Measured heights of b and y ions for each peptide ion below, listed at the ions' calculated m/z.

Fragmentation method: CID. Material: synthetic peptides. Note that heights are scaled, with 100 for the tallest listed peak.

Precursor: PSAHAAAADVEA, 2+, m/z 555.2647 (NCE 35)
219.098 4 y2
318.166 2 y3
339.172 1 b8^2
393.188 2 b4
396.685 16 b9^2
433.193 3 y4
446.220 23 b10^2
463.222 1 y10^2
464.225 4 b5
504.230 5 y5
510.741 100 b11^2
535.262 7 b6
575.267 4 y6
606.299 9 b7
646.304 3 y7
677.337 12 b8
717.341 2 y8
792.363 15 b9
891.432 33 b10

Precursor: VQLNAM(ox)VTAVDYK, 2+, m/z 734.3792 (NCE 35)
228.134 18 b2
310.176 26 y2
341.218 14 b3
425.203 49 y3
455.261 7 b4
471.734 1 y8^2
507.252 3 y9^2
524.271 18 y4
526.298 10 b5
564.274 10 y10^2
595.309 31 y5
620.816 32 y11^2
673.334 10 b6
684.845 19 y12^2
696.356 43 y6
772.402 11 b7
795.425 26 y7
873.450 10 b8
942.460 43 y8
944.487 17 b9
1013.497 39 y9
1043.555 36 b10
1127.540 67 y10
1158.582 21 b11
1240.624 100 y11
1321.646 10 b12

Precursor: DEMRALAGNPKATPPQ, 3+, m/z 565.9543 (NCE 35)
244.129 7 y2
245.077 1 b2
341.182 23 y3
369.711 2 y7^2
394.192 2 b7^2
422.703 1 b8^2
479.724 7 b9^2
528.251 1 b10^2
532.218 2 b4
603.255 4 b5
627.817 3 b12^2
660.873 2 y13^2
678.340 100 b13^2
716.340 3 b6
726.867 15 b14^2
738.414 5 y7
775.393 4 b15^2
787.377 5 b7
844.398 2 b8
958.441 5 b9

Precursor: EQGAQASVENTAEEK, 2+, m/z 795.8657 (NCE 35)
258.108 3 b2
276.155 3 y2
386.167 2 b4
405.198 5 y3
476.235 7 y4
514.226 4 b5
577.283 8 y5
585.263 5 b6
603.286 7 y11^2
638.804 3 y12^2
667.315 7 y13^2
672.295 3 b7
691.326 23 y6
731.344 3 y14^2
771.363 9 b8
820.368 100 y7
900.406 3 b9
919.437 28 y8
1006.469 63 y9
1014.449 1 b10
1077.506 74 y10
1115.496 1 b11
1186.533 2 b12
1205.564 20 y11
1276.602 3 y12
1315.576 4 b13
1333.623 14 y13
1444.619 3 b14

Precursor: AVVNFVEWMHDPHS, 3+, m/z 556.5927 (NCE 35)
171.113 2 b2
270.181 1 b3
340.162 6 y3
384.224 1 b4
455.188 3 y4
519.709 7 y8^2
531.293 14 b5
569.243 5 y9^2
642.777 8 y10^2
664.808 12 b11^2
699.798 27 y11^2
713.335 2 b12^2
749.333 100 y12^2
781.864 3 b13^2
798.867 2 y13^2
909.367 3 y7

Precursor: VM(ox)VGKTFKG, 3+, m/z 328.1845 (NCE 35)
204.134 2 y2
226.629 15 y4^2
247.111 11 b2
266.152 7 b5^2
290.676 2 y5^2
316.675 10 b6^2
319.187 12 y6^2
346.180 4 b3
351.203 10 y3
368.721 85 y7^2
403.201 5 b4
442.239 100 y8^2
452.250 10 y4
454.257 2 b8^2
531.296 6 b5
637.367 2 y6

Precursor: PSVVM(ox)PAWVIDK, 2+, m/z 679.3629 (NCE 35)
262.140 7 y2
284.160 14 b3
375.224 8 y3
383.229 15 b4
414.734 2 y7^2
474.292 12 y4
488.252 3 y8^2
530.264 24 b5
537.786 4 y9^2
587.320 3 y10^2
627.317 1 b6
630.836 3 y11^2
660.372 7 y5
698.354 3 b7
731.409 2 y6
828.461 100 y7
884.433 7 b8
975.497 45 y8
983.502 8 b9
1074.565 29 y9
1096.586 7 b10
1173.634 9 y10
1211.613 6 b11
1260.666 4 y11

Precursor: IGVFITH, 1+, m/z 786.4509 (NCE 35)
257.124 91 y2
270.181 11 b3
370.208 48 y3
417.250 100 b4
517.277 73 y4
530.334 64 b5
616.345 30 y5
631.381 70 b6
673.367 25 y6

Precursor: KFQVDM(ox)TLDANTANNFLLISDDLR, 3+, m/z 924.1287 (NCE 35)
288.203 11 y2
403.230 6 y3
404.229 5 b3
416.232 1 y7^2
490.250 3 b8^2
503.298 7 b4
518.257 20 y4
546.308 1 y9^2
583.282 3 b10^2
603.330 3 y10^2
605.289 100 y5
618.325 6 b5
640.303 2 b11^2
660.351 4 y11^2
690.827 12 b12^2
695.870 4 y12^2
718.373 83 y6
726.345 9 b13^2
746.394 6 y13^2
765.360 6 b6
783.367 11 b14^2
803.415 7 y14^2
831.457 65 y7
838.934 5 y15^2
840.388 26 b15^2
866.408 11 b7
896.447 33 y16^2
913.923 18 b16^2
944.541 46 y8
952.989 12 y17^2
970.465 19 b17^2
979.492 16 b8
1003.513 3 y18^2
1027.007 25 b18^2
1077.031 10 y19^2
1083.549 71 b19^2
1091.609 24 y9
1094.519 12 b9
1127.065 21 b20^2
1134.544 3 y20^2
1165.556 11 b10
1184.078 6 y21^2
1184.578 9 b21^2
1205.652 12 y10
1242.092 6 b22^2
1248.108 4 y22^2
1279.599 9 b11
1298.634 7 b23^2
1319.695 20 y11
1321.642 7 y23^2
1380.646 3 b12
1390.733 8 y12
1451.683 3 b13
1491.780 1 y13
1791.887 1 y16

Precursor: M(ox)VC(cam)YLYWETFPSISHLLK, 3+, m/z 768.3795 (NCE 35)
247.111 2 b2
399.248 5 y7^2
407.142 5 b3
447.774 13 y8^2
510.340 2 y4
521.308 6 y9^2
570.205 2 b4
571.832 6 y10^2
597.372 4 y5
636.353 8 y11^2
683.289 9 b5
710.456 3 y6
729.393 11 y12^2
797.488 6 y7
810.925 16 y13^2
846.352 16 b6
867.467 14 y14^2
894.541 66 y8
948.998 29 y15^2
965.929 1 b15^2
1022.471 5 b16^2
1029.014 100 y16^2
1032.432 7 b7
1041.609 7 y9
1079.013 7 b17^2
1142.657 6 y10
1161.474 3 b8
1262.522 4 b9
1271.699 2 y11
1409.590 2 b10

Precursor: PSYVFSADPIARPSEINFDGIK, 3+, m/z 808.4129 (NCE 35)
317.218 3 y3
348.155 6 b3
447.224 8 b4
594.292 5 b5
638.338 2 y11^2
652.835 3 b12^2
681.324 3 b6
752.361 1 b7
778.925 62 y14^2
836.439 11 y15^2
867.388 11 b8
871.957 18 y16^2
915.473 43 y17^2
989.007 100 y18^2
1038.542 28 y19^2
1054.010 5 b19^2
1120.073 30 y20^2
1148.562 1 b11
1163.589 11 y21^2

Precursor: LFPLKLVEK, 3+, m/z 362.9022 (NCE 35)
261.160 15 b2
276.155 1 y2
413.773 100 y7^2
487.308 5 y8^2

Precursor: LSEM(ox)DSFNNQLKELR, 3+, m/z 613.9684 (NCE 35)
201.123 5 b2
273.174 2 y4^2
288.203 19 y2
330.166 4 b3
393.745 2 y6^2
417.246 6 y3
450.767 9 y7^2
477.201 6 b4
507.788 16 y8^2
545.341 4 y4
581.322 38 y9^2
592.228 33 b5
624.838 45 y10^2
658.425 3 y5
679.260 1 b6
682.352 79 y11^2
755.870 85 y12^2
776.851 15 b13^2
820.391 100 y13^2
826.329 2 b7
833.393 2 b14^2
863.907 97 y14^2